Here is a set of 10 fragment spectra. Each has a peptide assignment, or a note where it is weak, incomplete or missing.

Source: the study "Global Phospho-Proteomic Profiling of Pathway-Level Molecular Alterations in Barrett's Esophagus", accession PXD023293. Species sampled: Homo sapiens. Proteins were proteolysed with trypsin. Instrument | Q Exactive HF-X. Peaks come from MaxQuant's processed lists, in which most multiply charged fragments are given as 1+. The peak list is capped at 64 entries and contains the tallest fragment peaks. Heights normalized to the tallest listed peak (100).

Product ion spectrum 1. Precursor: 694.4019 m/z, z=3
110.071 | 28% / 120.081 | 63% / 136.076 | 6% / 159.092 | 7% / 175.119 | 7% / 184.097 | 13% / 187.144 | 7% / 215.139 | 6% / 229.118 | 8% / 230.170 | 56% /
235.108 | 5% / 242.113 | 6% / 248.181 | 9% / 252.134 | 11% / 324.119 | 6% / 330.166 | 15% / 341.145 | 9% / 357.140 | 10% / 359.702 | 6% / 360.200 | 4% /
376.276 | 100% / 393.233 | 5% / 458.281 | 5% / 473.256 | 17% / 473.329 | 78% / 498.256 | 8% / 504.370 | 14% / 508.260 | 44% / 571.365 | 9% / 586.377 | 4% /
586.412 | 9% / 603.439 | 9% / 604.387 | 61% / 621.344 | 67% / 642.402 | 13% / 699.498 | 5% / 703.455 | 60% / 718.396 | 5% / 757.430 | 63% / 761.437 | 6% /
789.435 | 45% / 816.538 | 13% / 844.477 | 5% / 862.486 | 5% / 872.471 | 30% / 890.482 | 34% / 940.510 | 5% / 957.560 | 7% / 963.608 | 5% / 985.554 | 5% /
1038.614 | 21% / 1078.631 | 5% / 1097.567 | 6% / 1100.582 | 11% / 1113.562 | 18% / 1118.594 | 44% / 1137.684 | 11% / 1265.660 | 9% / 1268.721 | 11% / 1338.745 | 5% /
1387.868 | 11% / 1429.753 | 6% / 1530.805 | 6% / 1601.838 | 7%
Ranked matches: unidentified

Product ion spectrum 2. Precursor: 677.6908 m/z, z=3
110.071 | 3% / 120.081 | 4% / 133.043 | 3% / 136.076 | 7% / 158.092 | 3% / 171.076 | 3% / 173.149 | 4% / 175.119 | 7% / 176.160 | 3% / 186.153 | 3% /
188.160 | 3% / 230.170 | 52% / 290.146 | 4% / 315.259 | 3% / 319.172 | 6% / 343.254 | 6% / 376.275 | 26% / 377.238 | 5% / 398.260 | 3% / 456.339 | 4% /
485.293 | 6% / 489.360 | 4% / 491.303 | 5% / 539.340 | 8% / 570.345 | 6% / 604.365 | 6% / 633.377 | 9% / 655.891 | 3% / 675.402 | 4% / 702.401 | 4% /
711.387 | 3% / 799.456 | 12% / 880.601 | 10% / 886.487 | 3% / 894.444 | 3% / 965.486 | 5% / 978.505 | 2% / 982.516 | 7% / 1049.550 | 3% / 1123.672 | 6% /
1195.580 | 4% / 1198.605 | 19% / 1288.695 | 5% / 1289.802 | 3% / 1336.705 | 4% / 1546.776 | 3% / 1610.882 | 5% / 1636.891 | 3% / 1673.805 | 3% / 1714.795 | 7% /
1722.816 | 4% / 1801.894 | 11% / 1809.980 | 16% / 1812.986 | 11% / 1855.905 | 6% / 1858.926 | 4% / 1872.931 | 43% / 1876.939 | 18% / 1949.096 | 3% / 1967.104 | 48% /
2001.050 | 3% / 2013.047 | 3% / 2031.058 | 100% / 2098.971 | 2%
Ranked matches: no reliable match

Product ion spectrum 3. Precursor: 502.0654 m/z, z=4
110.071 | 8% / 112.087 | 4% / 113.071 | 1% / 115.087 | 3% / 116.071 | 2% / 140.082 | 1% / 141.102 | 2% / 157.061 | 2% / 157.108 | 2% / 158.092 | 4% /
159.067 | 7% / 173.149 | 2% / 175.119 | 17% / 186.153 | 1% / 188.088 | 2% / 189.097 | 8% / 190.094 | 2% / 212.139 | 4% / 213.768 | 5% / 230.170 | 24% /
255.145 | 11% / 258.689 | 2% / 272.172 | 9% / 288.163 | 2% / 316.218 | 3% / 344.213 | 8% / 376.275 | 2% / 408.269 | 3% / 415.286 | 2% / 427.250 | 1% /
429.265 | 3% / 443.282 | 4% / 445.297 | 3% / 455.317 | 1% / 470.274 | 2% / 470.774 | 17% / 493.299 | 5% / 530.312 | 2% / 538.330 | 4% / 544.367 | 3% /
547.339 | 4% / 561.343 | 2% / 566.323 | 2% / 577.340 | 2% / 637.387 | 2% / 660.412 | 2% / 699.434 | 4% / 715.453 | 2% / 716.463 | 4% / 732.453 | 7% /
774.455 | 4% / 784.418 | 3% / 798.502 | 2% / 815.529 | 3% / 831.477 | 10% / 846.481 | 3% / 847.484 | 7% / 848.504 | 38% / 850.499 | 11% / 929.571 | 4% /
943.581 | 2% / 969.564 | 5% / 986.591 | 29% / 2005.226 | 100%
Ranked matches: none found

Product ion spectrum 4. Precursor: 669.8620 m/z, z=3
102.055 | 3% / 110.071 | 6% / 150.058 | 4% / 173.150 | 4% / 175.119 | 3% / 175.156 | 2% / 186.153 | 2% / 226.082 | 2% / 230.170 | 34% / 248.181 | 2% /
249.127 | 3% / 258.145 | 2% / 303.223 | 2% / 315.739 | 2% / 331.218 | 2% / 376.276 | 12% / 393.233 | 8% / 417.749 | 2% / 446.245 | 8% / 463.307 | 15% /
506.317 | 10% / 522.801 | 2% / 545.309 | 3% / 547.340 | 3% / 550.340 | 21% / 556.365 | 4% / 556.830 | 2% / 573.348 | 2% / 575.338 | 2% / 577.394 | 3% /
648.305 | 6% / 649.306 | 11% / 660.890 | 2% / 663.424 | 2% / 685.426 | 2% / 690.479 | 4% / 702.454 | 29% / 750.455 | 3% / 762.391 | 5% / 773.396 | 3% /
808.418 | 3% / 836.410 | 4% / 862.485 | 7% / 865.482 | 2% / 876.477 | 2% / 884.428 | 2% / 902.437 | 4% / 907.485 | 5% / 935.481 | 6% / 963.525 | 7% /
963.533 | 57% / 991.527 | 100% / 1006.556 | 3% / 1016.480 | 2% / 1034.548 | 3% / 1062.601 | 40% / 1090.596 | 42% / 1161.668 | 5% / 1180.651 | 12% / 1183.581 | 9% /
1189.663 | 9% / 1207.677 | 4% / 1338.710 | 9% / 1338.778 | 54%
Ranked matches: unassigned

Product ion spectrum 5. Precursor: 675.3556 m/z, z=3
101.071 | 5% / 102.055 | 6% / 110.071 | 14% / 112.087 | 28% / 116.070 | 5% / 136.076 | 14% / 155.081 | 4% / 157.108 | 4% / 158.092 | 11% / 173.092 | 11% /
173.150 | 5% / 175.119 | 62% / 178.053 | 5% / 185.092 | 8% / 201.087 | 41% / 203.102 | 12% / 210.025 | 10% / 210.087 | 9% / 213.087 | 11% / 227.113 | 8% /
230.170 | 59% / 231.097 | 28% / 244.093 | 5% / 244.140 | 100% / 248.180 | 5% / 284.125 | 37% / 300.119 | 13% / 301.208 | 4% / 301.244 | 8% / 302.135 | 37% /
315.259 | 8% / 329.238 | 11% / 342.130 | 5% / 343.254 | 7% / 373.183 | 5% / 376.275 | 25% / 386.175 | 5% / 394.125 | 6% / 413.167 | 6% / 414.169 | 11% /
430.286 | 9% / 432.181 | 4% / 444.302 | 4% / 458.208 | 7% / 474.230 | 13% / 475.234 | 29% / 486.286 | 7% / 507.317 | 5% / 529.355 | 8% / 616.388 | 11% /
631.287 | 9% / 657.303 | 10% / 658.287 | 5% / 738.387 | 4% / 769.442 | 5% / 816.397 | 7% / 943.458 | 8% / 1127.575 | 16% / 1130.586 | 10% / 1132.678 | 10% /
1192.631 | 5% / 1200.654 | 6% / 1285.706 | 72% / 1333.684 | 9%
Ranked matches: unassigned

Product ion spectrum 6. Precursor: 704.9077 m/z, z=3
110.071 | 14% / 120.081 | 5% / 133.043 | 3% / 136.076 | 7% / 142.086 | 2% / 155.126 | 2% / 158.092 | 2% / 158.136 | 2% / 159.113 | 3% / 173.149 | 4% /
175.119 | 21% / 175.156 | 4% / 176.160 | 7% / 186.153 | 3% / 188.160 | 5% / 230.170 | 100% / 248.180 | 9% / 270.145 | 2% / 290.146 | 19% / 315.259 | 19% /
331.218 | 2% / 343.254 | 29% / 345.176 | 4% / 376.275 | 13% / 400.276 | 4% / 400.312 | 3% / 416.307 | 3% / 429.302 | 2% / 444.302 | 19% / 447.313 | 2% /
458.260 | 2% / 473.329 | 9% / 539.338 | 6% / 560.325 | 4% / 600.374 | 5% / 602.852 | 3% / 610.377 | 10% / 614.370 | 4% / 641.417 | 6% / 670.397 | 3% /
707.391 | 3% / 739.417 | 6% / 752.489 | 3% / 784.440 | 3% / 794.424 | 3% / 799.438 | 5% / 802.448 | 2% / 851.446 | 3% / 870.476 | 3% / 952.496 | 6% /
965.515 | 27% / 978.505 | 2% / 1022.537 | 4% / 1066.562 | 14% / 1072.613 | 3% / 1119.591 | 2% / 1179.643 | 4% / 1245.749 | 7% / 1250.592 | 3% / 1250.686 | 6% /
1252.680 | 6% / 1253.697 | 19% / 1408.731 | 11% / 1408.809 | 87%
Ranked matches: unidentified

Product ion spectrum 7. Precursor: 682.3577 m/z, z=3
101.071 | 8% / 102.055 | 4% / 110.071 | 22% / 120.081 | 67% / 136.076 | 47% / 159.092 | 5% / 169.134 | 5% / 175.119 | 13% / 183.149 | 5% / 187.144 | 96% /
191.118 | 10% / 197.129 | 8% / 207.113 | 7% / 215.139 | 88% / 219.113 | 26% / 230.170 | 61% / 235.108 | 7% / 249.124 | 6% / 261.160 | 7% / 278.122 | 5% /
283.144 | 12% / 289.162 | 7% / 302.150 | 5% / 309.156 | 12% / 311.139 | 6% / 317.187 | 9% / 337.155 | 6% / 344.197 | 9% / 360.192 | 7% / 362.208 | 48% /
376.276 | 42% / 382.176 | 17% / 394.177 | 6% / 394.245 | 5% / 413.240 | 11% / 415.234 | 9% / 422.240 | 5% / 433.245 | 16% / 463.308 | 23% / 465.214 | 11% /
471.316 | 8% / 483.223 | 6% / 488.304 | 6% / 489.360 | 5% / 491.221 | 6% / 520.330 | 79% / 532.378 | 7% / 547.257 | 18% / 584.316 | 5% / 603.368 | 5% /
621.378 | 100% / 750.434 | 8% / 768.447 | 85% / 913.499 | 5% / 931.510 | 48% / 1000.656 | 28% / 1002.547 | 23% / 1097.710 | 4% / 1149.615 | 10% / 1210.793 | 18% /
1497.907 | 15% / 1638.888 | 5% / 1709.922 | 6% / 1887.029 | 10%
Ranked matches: unidentified

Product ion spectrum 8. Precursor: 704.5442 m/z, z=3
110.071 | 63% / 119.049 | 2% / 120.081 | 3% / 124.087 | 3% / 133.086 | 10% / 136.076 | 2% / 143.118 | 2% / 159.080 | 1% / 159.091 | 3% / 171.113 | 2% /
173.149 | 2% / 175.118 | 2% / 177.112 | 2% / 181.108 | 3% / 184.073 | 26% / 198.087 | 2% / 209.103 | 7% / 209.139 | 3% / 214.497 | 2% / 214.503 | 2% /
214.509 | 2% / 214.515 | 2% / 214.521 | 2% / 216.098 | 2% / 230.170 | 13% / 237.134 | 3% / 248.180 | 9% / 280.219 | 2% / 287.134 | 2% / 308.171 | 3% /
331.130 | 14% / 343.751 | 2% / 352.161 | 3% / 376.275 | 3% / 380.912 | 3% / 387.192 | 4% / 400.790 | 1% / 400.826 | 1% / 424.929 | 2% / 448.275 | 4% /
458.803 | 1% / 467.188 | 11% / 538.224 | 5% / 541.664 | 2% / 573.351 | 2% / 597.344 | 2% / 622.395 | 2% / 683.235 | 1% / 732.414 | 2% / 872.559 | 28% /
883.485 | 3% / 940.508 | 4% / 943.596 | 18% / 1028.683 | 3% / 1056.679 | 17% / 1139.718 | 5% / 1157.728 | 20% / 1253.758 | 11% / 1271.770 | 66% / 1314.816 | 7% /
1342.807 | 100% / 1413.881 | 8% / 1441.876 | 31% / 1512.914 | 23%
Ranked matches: none found

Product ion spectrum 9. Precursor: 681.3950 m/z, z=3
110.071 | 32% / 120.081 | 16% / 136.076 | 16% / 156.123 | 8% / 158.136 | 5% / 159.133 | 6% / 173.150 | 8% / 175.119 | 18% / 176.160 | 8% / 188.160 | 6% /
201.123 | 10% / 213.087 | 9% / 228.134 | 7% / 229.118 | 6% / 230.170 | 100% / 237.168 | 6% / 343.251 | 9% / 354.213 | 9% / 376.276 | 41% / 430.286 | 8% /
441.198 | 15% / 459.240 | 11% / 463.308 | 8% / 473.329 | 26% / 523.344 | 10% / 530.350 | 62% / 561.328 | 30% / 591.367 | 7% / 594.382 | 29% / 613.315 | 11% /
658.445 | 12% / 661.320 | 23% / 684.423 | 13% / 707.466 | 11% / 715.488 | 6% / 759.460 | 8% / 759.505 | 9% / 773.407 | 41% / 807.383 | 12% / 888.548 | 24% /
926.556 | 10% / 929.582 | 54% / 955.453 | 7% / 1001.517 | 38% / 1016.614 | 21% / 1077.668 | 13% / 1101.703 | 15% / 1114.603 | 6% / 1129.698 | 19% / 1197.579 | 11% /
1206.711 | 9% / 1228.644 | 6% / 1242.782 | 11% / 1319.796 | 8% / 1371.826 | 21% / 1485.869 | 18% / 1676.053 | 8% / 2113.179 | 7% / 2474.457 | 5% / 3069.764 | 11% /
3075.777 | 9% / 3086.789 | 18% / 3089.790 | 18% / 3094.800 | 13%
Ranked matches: no confident match

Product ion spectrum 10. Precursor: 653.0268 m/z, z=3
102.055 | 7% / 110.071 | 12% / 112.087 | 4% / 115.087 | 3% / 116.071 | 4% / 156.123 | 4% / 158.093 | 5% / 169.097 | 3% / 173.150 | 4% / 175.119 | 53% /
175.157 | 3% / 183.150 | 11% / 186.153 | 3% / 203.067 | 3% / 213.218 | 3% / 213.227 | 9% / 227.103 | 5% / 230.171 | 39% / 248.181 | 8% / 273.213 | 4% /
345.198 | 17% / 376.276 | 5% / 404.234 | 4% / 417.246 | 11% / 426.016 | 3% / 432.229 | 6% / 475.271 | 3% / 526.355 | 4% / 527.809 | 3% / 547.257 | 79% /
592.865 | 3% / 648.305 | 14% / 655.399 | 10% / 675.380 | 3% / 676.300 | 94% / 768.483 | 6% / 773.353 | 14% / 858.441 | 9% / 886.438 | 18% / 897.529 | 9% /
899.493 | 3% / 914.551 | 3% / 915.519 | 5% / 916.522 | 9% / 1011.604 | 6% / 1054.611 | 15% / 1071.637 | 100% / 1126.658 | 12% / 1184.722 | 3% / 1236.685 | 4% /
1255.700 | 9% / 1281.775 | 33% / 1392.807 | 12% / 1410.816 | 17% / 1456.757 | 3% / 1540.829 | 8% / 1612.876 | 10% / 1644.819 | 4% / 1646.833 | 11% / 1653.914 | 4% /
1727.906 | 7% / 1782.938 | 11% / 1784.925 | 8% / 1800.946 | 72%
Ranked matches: no confident match